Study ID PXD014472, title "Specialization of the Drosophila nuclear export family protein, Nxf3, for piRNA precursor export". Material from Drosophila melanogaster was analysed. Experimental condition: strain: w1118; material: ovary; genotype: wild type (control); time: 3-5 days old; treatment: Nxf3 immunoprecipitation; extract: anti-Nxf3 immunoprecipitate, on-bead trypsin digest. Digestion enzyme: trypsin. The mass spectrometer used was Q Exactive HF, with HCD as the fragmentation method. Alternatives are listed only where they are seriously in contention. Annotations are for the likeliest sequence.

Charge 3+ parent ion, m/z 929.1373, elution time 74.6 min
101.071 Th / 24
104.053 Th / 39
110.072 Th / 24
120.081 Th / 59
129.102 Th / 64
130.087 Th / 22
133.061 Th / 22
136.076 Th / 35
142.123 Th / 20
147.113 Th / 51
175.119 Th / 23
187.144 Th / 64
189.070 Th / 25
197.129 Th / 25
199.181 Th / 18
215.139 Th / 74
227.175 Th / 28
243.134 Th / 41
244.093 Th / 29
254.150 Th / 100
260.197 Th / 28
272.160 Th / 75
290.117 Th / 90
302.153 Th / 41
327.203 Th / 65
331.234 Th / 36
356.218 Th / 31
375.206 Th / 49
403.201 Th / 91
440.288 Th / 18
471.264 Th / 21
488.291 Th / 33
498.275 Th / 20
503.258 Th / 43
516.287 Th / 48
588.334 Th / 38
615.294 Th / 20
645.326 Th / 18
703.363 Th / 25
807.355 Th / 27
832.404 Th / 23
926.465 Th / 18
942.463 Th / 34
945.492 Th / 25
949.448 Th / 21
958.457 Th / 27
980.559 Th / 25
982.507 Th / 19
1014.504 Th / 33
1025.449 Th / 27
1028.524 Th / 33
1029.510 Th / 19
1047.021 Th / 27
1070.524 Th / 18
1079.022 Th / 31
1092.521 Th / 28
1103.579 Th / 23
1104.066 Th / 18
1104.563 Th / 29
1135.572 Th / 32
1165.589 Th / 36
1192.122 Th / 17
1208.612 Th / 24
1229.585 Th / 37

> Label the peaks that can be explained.
y1 (147.113), y2 (260.197), y3 (331.234), y5 (588.334), y6 (703.363), y7 (832.404), y8 (945.492), y9 (1092.521), y10 (1229.585), y10^2 (615.294), y17^2 (1014.504), y18^2 (1079.022), y19^2 (1135.572), b2 (215.139), b3 (272.160), b4 (403.201), b5 (516.287), y1-H2O (129.102), y1-NH3 (130.087), y9-CH4SO (1028.524), y10-CH4SO (1165.589), y16-NH3^2 (949.448), y17-CH4SO^2 (982.507), y18-CH4SO^2 (1047.021), b2-H2O (197.129), b3-H2O (254.150), b5-H2O (498.275), a2 (187.144), a4 (375.206), a5 (488.291), int(GM) (189.070), int(LL-CO) (199.181), int(LL) (227.175), int(LE) (243.134), int(EN) (244.093), int(TGM) (290.117), int(GML) (302.153), int(LLE) (356.218), immonium Q (101.071), immonium M (104.053), immonium H (110.072)

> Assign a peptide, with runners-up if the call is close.
ITGMLLEIENSELLHM(+15.99)IEDQEALK
Reliability: almost certain
Other possibilities: nothing close